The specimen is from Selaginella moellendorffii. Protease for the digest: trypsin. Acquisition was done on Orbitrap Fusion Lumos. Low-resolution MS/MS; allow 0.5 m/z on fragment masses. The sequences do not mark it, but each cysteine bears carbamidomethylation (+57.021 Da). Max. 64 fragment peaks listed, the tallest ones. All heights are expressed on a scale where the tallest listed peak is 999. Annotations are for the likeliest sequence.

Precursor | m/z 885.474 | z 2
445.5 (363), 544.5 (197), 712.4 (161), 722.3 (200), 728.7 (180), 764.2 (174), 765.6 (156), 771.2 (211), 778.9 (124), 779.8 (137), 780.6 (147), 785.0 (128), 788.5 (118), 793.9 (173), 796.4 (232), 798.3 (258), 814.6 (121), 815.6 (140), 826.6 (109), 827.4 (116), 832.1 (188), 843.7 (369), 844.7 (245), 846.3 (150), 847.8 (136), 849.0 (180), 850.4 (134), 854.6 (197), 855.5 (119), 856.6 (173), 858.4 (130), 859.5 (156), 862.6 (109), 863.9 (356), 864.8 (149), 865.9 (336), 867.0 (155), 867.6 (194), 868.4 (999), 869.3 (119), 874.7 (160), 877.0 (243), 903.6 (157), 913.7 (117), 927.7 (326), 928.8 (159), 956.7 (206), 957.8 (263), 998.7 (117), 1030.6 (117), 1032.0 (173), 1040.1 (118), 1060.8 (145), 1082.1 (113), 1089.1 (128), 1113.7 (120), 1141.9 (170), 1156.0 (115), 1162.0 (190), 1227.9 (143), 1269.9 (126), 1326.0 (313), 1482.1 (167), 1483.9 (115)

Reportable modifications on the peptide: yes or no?
No, there is none to report.

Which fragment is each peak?
445.5,y5
544.5,y6
728.7,y8
843.7,y9
956.7,y10
1269.9,y13
814.6,b9
927.7,b10
1113.7,b12
1326.0,b14
826.6,y9-NH3
844.7,y9 isotope
928.8,b10 isotope

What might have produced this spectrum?
AAATGEEALIDALVGVGGR
Confidence in the match: 0.99
Lower-ranked matches: none found

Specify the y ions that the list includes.
y5, y6, y8, y9, y10 and y13.

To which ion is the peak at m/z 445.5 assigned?
What appears at m/z 445.5 is y5, namely the last 5 residues (GVGGR), charge 1+.

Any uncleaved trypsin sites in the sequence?
None present.

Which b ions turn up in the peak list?
b9, b10, b12 and b14.